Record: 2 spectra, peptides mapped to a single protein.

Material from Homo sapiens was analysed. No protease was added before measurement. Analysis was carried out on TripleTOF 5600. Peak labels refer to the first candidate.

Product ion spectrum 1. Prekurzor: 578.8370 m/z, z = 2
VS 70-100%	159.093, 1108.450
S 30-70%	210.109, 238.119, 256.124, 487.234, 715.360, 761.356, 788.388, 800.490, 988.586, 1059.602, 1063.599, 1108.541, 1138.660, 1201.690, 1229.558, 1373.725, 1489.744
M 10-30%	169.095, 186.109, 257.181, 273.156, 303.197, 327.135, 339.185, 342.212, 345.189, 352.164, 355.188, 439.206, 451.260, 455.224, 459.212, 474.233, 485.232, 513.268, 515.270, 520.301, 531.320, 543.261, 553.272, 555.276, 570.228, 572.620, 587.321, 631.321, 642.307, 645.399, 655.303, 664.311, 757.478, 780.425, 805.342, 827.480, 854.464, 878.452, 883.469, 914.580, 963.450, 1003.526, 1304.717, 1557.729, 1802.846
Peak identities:
- y11, 988.586
- b3, 256.124
- y9, 800.490
- b3-H2O, 238.119
- y12, 1059.602
- b10, 854.464
- b12 2+, 520.301
- b6, 485.232
- b2, 169.095
- y3, 303.197
Plausible peptides:
- PASTGAAKAVGKV, 99%

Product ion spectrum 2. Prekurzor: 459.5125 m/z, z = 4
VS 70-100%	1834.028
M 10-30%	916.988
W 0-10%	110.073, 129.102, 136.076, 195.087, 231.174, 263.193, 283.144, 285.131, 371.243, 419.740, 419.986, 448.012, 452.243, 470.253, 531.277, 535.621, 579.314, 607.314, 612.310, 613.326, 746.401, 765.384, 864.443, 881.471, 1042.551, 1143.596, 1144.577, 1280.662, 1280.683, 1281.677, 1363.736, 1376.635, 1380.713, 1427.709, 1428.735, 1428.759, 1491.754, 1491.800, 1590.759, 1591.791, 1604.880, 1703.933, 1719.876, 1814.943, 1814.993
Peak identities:
- Imm-H, 110.073
- b16, 1703.933
- b14, 1491.800
- b15, 1604.880
- b5, 607.314
- b8, 864.443
- b2, 195.087
- b7, 765.384
- y2, 231.174
- b4, 470.253
- b15 3+, 535.621
- b4-H2O, 452.243
- b14 2+, 746.401
Plausible peptides:
- HGKFHGTVKAENGKLVI, 99%

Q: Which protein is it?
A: Glyceraldehyde-3-phosphate dehydrogenase (GAPDH, P04406).

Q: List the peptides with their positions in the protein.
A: HGKFHGTVKAENGKLVI (53-69), PASTGAAKAVGKV (208-220).

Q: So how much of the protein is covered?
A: Sequence coverage: 30/335 residues, 9%.